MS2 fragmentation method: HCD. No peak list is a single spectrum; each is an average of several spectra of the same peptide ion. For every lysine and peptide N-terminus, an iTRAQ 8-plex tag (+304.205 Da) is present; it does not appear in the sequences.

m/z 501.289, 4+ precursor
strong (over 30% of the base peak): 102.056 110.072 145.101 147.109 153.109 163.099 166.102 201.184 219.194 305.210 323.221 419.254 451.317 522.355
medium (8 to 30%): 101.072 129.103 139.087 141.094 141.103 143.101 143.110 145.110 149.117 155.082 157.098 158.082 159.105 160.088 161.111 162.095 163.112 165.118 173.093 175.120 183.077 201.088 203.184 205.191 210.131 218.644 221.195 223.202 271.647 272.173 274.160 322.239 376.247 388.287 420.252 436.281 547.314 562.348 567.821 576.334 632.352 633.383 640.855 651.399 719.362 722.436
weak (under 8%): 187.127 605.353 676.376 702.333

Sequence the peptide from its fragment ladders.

Precursor (4+) at m/z 501.289: neutral mass 2001.127 Da.

Take water plus a proton (19.018) as the start and read the y series from the C-terminus:
y1 451.317: +432.299 = K(+304.21)
y2 522.355: +71.038 = A
y3 651.399: +129.044 = E
y4 722.436: +71.037 = A
Whole peptide (MH+) minus the last y ion: 1279.70 = an unassigned stretch

b ions read from the N-terminal end; the starting point is a proton (1.007):
b1 419.254: +418.247 = N with the terminal +304.21
b2 547.314: +128.060 = Q
b4 719.362: +172.048 = a gap consistent with D + G

Across the two ladders, b 719.362 to the complement of y 722.436: 561.34 = a gap consistent with E + K(+304.21)

Result: NQ<172.048><561.34>AEAK, incomplete where a mass is shown.

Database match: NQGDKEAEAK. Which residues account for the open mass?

172.048 Da is GD, whose residues add up to 172.048.
561.34 Da is K(itraq8)E, whose residues add up to 561.343.
The peptide's calculated mass is 2001.126 Da.

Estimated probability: 0.99
Peak labels: {"451.317": "y1", "522.355": "y2", "651.399": "y3", "722.436": "y4", "419.254": "b1", "547.314": "b2", "719.362": "b4", "576.334": "b5(2+)", "640.855": "b6(2+)", "676.376": "b7(2+)", "633.383": "y3-H2O", "702.333": "b4-NH3", "567.821": "b5-NH3(2+)", "101.072": "imm Q", "102.056": "imm E", "305.210": "whole tag", "420.252": "b1 M+1"}